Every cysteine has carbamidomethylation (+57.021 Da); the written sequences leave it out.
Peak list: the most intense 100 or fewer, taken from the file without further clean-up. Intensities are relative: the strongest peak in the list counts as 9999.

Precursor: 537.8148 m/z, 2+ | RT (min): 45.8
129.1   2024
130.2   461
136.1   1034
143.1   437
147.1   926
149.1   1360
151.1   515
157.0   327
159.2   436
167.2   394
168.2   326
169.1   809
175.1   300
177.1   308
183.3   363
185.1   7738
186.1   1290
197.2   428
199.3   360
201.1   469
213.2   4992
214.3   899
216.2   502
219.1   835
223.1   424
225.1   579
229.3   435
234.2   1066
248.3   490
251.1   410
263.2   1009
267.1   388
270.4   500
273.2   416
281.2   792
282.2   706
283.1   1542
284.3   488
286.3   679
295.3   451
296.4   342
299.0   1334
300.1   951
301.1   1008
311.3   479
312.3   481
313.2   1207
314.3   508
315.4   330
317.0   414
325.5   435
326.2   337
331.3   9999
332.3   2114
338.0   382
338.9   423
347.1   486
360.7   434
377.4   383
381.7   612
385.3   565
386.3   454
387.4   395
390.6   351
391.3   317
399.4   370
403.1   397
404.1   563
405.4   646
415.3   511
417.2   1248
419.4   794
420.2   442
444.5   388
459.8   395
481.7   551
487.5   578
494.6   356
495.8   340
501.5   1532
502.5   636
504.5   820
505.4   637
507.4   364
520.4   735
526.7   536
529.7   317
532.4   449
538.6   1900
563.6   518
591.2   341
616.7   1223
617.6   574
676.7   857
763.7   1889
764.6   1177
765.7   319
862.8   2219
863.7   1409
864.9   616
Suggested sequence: VIVFDGIPSK, 99%
Modified residues: none
Monoisotopic mass: 1073.6121 Da
Explained intensity: 44%
Precursor neutral mass: 1073.615 Da
Stretches of unproven order: V1-I2
Annotation: 129.1 -> y1-18, 147.1 -> y1, 185.1 -> a2, 213.2 -> b2, 234.2 -> y2, 312.3 -> b3, 313.2 -> y3-18, 331.3 -> y3, 444.5 -> y4, 501.5 -> y5, 502.5 -> y5 13C, 616.7 -> y6, 617.6 -> y6 13C, 763.7 -> y7, 764.6 -> y7 13C, 862.8 -> y8, 863.7 -> y8 13C

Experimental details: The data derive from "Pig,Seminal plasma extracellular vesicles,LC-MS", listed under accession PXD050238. Derived from Sus scrofa domesticus. Experimental condition: strain: Yorkshire; material: seminal plasma extracellular vesicles; extract: ultracentrifugation-isolated vesicles, urea lysis, FASP trypsin digest. Digestion enzyme: trypsin. The peptide ions were fragmented by HCD; the mass spectrometer was Orbitrap Fusion. Expect fragment mass errors of up to 0.5 m/z.